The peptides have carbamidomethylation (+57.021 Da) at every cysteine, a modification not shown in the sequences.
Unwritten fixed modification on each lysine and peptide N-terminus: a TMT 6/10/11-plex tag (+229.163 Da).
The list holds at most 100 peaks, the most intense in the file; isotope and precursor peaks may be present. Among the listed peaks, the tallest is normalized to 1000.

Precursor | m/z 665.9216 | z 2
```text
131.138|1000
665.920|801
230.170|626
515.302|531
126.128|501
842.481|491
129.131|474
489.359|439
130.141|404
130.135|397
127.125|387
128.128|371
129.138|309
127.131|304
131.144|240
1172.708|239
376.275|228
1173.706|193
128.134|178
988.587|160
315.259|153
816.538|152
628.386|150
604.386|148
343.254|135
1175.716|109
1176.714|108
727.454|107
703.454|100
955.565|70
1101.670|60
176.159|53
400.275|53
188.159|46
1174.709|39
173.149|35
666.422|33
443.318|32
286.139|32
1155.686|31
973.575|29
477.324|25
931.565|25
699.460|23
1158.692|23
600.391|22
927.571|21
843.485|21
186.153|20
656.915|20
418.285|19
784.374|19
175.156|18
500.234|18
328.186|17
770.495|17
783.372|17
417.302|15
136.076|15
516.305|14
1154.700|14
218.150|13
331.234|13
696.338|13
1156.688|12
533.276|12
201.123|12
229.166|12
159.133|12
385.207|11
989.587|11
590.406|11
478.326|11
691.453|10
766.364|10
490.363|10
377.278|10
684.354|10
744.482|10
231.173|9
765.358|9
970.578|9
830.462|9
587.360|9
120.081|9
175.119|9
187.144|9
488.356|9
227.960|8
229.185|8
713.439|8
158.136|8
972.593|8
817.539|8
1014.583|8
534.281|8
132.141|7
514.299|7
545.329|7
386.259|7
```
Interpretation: IGDIVDIK (0.95)
Modifications: only the fixed ones
Elemental formula: C55[13C]8H109N11[15N]2O17
Monoisotopic mass: 1329.8273 Da
Share of listed intensity explained: 86%
Measured neutral mass: 1329.829 Da
Stretches of unproven order: none
Interpreted peaks: 126.128 reporter; 127.125 reporter; 127.131 reporter; 128.128 reporter; 128.134 reporter; 129.131 reporter; 129.138 reporter; 130.135 reporter; 130.141 reporter; 131.138 reporter; 131.144 reporter; 132.141 reporter+i; 230.170 intact tag; 231.173 intact tag+i; 286.139 internal GDI; 315.259 a1; 328.186 internal DIV; 343.254 b1; 376.275 y1; 377.278 y1+i; 385.207 internal GDIV; 400.275 b2; 489.359 y2; 490.363 y2+i; 515.302 b3; 516.305 b3+i; 587.360 y3-NH3; 600.391 a4; 604.386 y3; 628.386 b4; 656.915 parent-H2O²⁺; 665.920 parent²⁺; 666.422 parent²⁺+i; 699.460 a5; 703.454 y4; 727.454 b5; 816.538 y5; 817.539 y5+i; 842.481 b6; 843.485 b6+i; 927.571 a7; 931.565 y6; 955.565 b7; 970.578 y7-H2O; 988.587 y7; 989.587 y7+i

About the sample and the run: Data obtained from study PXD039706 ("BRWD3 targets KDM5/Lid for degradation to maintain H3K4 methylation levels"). Origin (species): Drosophila melanogaster. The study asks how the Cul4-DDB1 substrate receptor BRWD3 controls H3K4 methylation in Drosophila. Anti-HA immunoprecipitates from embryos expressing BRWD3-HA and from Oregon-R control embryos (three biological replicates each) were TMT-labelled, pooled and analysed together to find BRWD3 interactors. Proteins were digested with trypsin. Instrument used: Orbitrap Fusion. Fragmentation used: HCD.